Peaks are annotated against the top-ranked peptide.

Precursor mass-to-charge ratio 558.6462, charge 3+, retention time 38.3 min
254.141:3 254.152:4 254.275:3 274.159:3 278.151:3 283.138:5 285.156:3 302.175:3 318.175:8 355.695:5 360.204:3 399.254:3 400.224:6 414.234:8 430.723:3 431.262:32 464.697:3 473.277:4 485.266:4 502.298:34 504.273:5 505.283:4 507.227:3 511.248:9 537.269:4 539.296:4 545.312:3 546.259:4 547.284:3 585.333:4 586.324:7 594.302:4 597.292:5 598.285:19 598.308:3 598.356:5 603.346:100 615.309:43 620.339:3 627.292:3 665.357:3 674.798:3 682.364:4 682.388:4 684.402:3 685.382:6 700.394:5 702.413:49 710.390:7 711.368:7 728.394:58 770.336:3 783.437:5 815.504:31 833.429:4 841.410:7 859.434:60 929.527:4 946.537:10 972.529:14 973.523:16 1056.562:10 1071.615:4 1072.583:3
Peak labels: 318.175: y3 +NGK; 431.262: y4 +L; 502.298: y5 +A; 603.346: y6 +T; 302.175: y6++; 702.413: y7 +V; 815.504: y8 +L; 946.537: y9 +M; 414.234: b4; 615.309: b6 +NS; 728.394: b7 +L; 859.434: b8 +M; 972.529: b9 +L; 485.266: y5-NH3; 585.333: y6-H2O; 586.324: y6-NH3; 684.402: y7-H2O; 685.382: y7-NH3; 511.248: b5-NH3; 597.292: b6-H2O; 598.285: b6-NH3; 710.390: b7-H2O; 711.368: b7-NH3; 355.695: b7-H2O++; 700.394: a7; 285.156: internal LNG
Peptide call: KGVENSLMLVTALNGK (99%)
Mods: none
Chemical formula: C72H128N20O23S
Error: -0.8 ppm
Bond coverage: 9 of 15
Protein's organism: Caulobacter vibrioides
Observed mass: 1672.917 Da

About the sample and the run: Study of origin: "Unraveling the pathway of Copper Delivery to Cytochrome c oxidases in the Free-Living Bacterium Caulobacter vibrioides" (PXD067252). Sample species: Caulobacter vibrioides NA1000. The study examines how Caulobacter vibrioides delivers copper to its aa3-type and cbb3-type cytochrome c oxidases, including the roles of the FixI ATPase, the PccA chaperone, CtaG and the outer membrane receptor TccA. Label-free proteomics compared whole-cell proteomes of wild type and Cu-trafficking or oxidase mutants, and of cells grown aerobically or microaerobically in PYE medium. The sample: strain: NA1000; material: whole cells. Peptides were generated by digestion with trypsin. Acquisition was done on timsTOF Pro.